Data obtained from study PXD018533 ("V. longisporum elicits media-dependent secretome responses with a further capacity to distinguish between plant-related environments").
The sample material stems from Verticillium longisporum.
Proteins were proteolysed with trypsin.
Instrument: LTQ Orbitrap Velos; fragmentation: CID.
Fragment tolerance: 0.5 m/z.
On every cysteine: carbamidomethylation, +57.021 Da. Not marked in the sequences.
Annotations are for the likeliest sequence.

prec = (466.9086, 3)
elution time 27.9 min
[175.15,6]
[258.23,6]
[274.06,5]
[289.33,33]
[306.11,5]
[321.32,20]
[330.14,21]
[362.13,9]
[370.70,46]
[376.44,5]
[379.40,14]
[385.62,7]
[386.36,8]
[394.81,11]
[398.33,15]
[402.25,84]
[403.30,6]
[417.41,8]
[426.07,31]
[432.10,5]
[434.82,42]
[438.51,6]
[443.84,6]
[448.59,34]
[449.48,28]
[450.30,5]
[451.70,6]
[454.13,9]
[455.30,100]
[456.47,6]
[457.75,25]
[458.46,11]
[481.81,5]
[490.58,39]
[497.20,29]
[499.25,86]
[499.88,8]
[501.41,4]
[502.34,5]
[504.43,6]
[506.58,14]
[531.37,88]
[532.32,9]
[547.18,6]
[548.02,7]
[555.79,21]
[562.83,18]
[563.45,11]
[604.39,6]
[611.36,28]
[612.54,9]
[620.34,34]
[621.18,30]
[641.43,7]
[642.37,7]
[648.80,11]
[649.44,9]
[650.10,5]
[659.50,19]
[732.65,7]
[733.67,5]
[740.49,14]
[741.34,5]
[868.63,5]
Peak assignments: y1+ 175.15; y2+ 289.33; y3+ 402.25; y4+ 531.37; y5+ 659.50; y5++ 330.14; y6++ 394.81; y8++ 501.41; b3+ 398.33; b4+ 497.20; b5+ 611.36; b6+ 740.49; b6++ 370.70; b7+ 868.63; b7++ 434.82; b8++ 499.25; b9++ 555.79; y5-H2O+ 641.43; y5-H2O++ 321.32; b7-H2O++ 426.07; b8-H2O++ 490.58; y3+ iso1 403.30; y4+ iso1 532.32; b5+ iso1 612.54; b6+ iso1 741.34
Proposed peptide: HFIVNEQEINR (0.99)
Formula: C61H95N19O19
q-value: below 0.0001
Stretches of unproven order: H1-I3